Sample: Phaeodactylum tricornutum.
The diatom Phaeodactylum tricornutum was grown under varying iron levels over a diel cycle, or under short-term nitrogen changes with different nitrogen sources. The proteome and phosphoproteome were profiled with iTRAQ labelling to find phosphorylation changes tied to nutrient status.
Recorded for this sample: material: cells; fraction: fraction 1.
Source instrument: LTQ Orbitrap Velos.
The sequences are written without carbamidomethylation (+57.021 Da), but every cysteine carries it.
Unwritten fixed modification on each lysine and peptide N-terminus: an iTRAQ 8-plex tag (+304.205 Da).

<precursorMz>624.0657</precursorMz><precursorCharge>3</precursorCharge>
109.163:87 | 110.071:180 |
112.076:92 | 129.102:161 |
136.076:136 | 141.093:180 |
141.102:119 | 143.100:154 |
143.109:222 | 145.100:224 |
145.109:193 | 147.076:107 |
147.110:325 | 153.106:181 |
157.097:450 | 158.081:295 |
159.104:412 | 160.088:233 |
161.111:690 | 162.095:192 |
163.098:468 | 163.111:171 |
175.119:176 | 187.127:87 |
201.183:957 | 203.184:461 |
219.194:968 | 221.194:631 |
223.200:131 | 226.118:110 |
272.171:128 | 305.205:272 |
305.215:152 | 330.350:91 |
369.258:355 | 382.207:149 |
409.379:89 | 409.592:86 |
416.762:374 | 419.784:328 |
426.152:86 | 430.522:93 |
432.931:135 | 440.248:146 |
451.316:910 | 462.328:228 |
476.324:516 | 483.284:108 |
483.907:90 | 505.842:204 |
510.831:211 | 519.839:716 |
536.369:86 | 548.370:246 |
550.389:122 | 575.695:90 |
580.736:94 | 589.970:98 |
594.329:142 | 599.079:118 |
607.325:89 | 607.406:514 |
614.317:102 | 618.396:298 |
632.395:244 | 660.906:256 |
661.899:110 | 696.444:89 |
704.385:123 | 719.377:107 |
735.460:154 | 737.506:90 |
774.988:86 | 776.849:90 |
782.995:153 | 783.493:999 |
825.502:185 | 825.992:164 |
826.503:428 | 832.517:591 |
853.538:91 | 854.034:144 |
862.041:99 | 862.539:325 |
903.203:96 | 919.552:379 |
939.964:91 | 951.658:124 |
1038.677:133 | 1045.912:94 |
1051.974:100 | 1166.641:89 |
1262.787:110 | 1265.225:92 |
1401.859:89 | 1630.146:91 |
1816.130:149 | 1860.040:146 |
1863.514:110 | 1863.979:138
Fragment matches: 305.22 is whole tag; 369.26 is b1^2; 382.21 is int PQGV; 416.76 is y5^2; 419.78 is b2^2; 451.32 is y1; 476.32 is b3^2; 510.83 is b4-H2O^2; 519.84 is b4^2; 550.39 is y2; 607.41 is y3; 618.40 is prec-NH3^3; 632.40 is b6^2; 660.91 is b7^2; 735.46 is y4; 737.51 is b1; 832.52 is y5; 919.55 is y6; 1038.68 is b4; 1401.86 is b8-H2O
Call: KTLSPQGVK, almost certain, 99%
Mods: only the fixed ones
Calculated mass: 1869.1816 Da
Error: -3.4 ppm
Intensity explained: 29%
Precursor neutral mass: 1869.175 Da
Stretches of unproven order: none